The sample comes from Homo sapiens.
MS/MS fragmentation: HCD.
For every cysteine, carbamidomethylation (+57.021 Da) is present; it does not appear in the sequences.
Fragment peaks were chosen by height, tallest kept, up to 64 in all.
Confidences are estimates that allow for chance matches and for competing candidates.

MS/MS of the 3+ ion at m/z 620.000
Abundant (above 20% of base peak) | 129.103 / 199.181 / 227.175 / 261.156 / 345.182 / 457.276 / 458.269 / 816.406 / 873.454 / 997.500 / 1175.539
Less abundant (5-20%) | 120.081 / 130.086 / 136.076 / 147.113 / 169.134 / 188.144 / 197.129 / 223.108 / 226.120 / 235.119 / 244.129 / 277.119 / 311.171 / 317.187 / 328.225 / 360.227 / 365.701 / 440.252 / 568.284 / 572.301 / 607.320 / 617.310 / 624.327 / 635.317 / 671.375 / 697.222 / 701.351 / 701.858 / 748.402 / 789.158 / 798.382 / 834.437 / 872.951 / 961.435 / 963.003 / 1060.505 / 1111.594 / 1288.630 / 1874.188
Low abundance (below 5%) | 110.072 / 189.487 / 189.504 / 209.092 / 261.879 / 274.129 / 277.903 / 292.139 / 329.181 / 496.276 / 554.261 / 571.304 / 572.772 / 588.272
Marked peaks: Imm-H 110.072 | y1-18 129.103 | y1-17 130.086 | Imm-Y 136.076 | y1 147.113 | int. PV-28 169.134 | int. PV 197.129 | a2 199.181 | b2 227.175 | int. PH 235.119 | y2-17 244.129 | y2 261.156 | int. GPH 292.139 | int. PVN 311.171 | b3 328.225 | y3 360.227 | b7-18(2+) 365.701 | y4-17 440.252 | y4 457.276 | b5-18 496.276 | y5 572.301 | y10(2+) 624.327 | y6 671.375 | b12(2+) 701.351 | b12(2+) iso1 701.858 | b7 748.402 | y14(2+) 816.406 | y7 834.437 | y15(2+) 872.951 | y15(2+) iso1 873.454 | y8 997.500
Call: LLTEGPHLYYVDPVNK
Assignment confidence: very likely
Chemical formula: C87H132N20O25; Calculated mass: 1856.9672 Da; Explained intensity: 65%; Bond coverage: 13 of 15; Observed mass: 1856.978 Da; Residues the ladder does not order: E4-P6